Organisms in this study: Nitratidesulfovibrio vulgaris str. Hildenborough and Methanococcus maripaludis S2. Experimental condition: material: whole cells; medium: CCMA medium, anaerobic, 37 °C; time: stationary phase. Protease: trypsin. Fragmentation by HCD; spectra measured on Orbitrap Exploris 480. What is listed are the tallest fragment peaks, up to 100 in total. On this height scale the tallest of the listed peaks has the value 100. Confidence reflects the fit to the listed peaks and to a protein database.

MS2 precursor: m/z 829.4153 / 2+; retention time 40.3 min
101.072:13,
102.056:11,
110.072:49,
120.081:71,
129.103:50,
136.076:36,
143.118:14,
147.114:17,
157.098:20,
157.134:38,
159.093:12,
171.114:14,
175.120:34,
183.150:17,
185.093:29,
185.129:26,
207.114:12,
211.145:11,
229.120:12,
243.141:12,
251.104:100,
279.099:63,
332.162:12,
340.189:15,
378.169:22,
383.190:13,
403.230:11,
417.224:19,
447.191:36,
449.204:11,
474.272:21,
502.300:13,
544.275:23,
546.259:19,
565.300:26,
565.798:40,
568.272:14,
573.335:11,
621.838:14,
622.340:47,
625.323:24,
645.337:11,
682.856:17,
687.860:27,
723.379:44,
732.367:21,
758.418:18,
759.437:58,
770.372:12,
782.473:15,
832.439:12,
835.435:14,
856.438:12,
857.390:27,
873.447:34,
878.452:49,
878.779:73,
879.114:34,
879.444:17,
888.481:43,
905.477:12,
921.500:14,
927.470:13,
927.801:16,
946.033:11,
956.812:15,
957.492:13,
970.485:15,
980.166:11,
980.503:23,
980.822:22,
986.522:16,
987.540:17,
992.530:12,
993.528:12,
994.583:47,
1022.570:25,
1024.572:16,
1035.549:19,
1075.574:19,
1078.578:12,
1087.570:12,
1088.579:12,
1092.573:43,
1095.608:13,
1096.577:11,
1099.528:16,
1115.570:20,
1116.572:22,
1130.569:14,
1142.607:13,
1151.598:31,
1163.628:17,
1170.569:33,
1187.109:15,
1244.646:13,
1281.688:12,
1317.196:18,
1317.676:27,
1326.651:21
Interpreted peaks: 136.076 (Imm-Y), 175.120 (y1), 873.447 (y8), 474.272 (y4), 856.438 (y8-NH3), 403.230 (y3), 102.056 (Imm-E), 645.337 (y6)
First choice: KSDYYKVEGNAVER, highly likely, 90%
Mods: none
Error: +3.2 ppm
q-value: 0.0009
Taxon: Methanococcus maripaludis
Residues the ladder does not order: K1-K6, V7-E8, G9-N10, V12-E13
Probable second peptide in the scan: PSFDVVNKIELQELDNAVNNVK, 3+, precursor 829.11. Ions: 147.114 (y1), 185.093 (b2), 332.162 (b3), 447.191 (b4), 546.259 (b5), 573.335 (y5), 758.418 (y7), 1115.570 (y10)